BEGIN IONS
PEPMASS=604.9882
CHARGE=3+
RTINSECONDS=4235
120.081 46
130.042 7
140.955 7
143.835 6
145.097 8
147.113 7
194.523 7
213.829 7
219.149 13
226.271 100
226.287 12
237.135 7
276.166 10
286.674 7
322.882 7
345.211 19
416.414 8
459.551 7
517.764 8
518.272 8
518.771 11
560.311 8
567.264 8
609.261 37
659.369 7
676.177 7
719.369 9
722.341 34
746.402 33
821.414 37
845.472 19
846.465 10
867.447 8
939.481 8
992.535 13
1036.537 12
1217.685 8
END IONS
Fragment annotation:
m/z 120.08: imm. F
m/z 821.41: b8
m/z 609.26: b6
m/z 722.34: b7
m/z 746.40: y7
m/z 345.21: y3
m/z 845.47: y8
m/z 992.54: y9
m/z 659.37: y6
m/z 237.14: b2
m/z 147.11: y1
Peptide: HVGEADIVFVSVNTPTK [99%]
Mods: none
Molecular formula: C81H129N21O26
Matched intensity: 45%
Cleavages seen: 9 of 16
From protein: UDP-glucose 6-dehydrogenase (EZY12, A2PZC3)
Protein positions: 74-90
Protein's organism: Chlamydomonas reinhardtii
Residues whose order the peaks leave open: H1-V2, G3-D6, V12-T14, P15-T16

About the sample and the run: The study covers Synechocystis sp. PCC 6803 and Chlamydomonas reinhardtii. Sample conditions: extract: co-immunoprecipitation eluate, in-gel trypsin digest. For digestion, trypsin was used. Fragmentation | HCD.